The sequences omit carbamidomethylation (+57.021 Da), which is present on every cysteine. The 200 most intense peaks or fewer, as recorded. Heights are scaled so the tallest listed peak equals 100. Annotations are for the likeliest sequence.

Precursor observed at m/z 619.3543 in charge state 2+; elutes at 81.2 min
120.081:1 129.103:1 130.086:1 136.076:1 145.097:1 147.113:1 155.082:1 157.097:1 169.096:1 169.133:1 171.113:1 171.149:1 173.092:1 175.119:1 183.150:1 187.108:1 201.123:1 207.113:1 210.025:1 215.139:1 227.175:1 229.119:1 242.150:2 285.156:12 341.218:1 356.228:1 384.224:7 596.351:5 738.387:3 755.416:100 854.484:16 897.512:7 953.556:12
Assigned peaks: {"129.103": "a1+", "157.097": "b1+", "171.113": "int VA", "175.119": "y1+", "242.150": "int VAA", "285.156": "b2+", "356.228": "a3+", "384.224": "b3+", "738.387": "y7-NH3+", "755.416": "y7+", "854.484": "y8+", "953.556": "y9+"}
Proposed peptides: {"(carb)-LQVVPVAANQR": "40%"}

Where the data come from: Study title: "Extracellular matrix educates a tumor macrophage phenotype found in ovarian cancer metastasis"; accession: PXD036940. This one is from Homo sapiens. Recorded for this sample: clinical group: ovarian cancer metastasis; extract: ECM enrichment, urea solubilization, trypsin digest. Proteins were cut into peptides with trypsin. Analysis was carried out on Q Exactive.